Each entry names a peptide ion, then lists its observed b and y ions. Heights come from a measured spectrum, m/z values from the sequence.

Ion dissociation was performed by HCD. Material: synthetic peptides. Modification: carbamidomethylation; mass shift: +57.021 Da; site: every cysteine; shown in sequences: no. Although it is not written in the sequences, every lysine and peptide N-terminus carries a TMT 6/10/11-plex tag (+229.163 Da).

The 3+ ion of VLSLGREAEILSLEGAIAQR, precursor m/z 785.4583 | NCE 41
175.119; 100 "y1"
303.178; 12 "y2"
329.239; 56 "b1"
374.215; 22 "y3"
428.284; 22 "b6++"
442.323; 29 "b2"
487.299; 16 "y4"
492.806; 10 "b7++"
528.324; 8 "b8++"
529.355; 39 "b3"
558.336; 10 "y5"
592.845; 84 "b9++"
615.357; 86 "y6"
642.439; 27 "b4"
649.388; 45 "b10++"
699.460; 18 "b5"
705.930; 34 "b11++"
744.400; 37 "y7"
749.446; 58 "b12++"
805.988; 15 "b13++"
828.457; 6 "y15++"
857.484; 29 "y8"
870.509; 32 "b14++"
899.020; 56 "b15++"
934.538; 23 "b16++"
944.516; 56 "y9"
957.026; 9 "y18++"
1013.568; 21 "y19++"
1026.599; 3 "b18++"
1057.600; 34 "y10"
1090.628; 6 "b19++"
1170.684; 21 "y11"
1184.684; 8 "b9"
1299.727; 9 "y12"
1370.764; 9 "y13"
1499.806; 4 "y14"

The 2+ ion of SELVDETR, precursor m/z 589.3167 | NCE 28
175.119; 15 "y1"
276.167; 100 "y2"
317.202; 3 "b1"
405.209; 60 "y3"
446.245; 12 "b2"
520.236; 2 "y4"
559.329; 9 "b3"
619.305; 3 "y5"
658.397; 15 "b4"
732.389; 10 "y6"
773.424; 69 "b5"
861.431; 4 "y7"
902.467; 82 "b6"
1003.515; 10 "b7"

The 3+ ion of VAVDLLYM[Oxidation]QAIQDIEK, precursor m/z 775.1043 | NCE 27
329.239; 2 "b1"
376.276; 41 "y1"
400.276; 2 "b2"
431.248; 8 "y5++"
487.790; 6 "y6++"
499.344; 4 "b3"
505.318; 84 "y2"
587.337; 4 "y8++"
614.371; 10 "b4"
618.402; 41 "y3"
660.855; 6 "y9++"
727.455; 24 "b5"
733.429; 71 "y4"
742.387; 4 "y10++"
840.539; 86 "b6"
861.488; 100 "y5"
974.572; 45 "y6"
1003.603; 51 "b7"
1045.609; 16 "y7"
1150.638; 14 "b8"
1173.668; 4 "y8"
1278.697; 4 "b9"
1349.734; 12 "b10"
1462.818; 6 "b11"

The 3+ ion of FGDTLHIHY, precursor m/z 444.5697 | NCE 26
182.081; 44 "y1"
285.145; 42 "y4++"
319.140; 61 "y2"
341.687; 12 "y5++"
377.239; 6 "b1"
392.211; 27 "y6++"
432.224; 26 "y3"
434.260; 15 "b2"
449.725; 1 "y7++"
450.742; 96 "b6++"
478.235; 1 "y8++"
507.285; 30 "b7++"
549.287; 100 "b3"
569.283; 57 "y4"
575.814; 32 "b8++"
650.335; 80 "b4"
682.367; 9 "y5"
763.419; 42 "b5"
783.415; 2 "y6"
900.478; 14 "b6"
955.463; 2 "y8"
1013.562; 17 "b7"

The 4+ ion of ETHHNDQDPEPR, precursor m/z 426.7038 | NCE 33
175.119; 21 "y1"
249.637; 33 "y4++"
272.172; 100 "y2"
321.821; 18 "b6+++"
367.693; 20 "b4++"
401.214; 14 "y3"
402.849; 6 "b8+++"
424.714; 26 "b5++"
460.260; 7 "b2"
482.228; 71 "b6++"
498.267; 71 "y4"
546.257; 25 "b7++"
597.319; 27 "b3"
603.771; 55 "b8++"

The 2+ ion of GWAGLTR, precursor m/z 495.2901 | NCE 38
175.119; 100 "y1"
276.167; 5 "y2"
287.192; 12 "b1"
389.251; 2 "y3"
446.272; 8 "y4"
473.271; 27 "b2"
517.309; 12 "y5"
544.308; 17 "b3"
601.330; 65 "b4"
703.389; 6 "y6"
714.414; 34 "b5"
815.461; 18 "b6"

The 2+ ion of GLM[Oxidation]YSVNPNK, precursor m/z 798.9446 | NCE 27
376.276; 33 "y1"
400.276; 33 "b2"
587.371; 100 "y3"
701.414; 50 "y4"
800.483; 17 "y5"
887.515; 33 "y6"
896.475; 17 "b6"
1010.518; 50 "b7"
1050.578; 17 "y7"

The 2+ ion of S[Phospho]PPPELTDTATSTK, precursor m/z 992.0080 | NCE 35
376.276; 25 "y1"
397.169; 100 "b1"
477.323; 10 "y2"
564.355; 15 "y3"
665.403; 15 "y4"
696.875; 4 "y11++"
736.440; 11 "y5"
745.401; 35 "y12++"
793.927; 30 "y13++"
817.369; 1 "b5"
837.488; 28 "y6"
952.515; 23 "y7"
1053.562; 12 "y8"
1166.647; 9 "y9"
1295.689; 2 "y10"
1392.742; 15 "y11"
1489.795; 24 "y12"
1586.848; 31 "y13"

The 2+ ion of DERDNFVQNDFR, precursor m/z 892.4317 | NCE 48
175.119; 68 "y1"
322.187; 100 "y2"
345.197; 33 "b1"
474.240; 13 "b2"
551.257; 2 "y4"
630.341; 3 "b3"
679.316; 2 "y5"
745.368; 3 "b4"
778.384; 3 "y6"
859.411; 3 "b5"
925.453; 3 "y7"
1039.496; 3 "y8"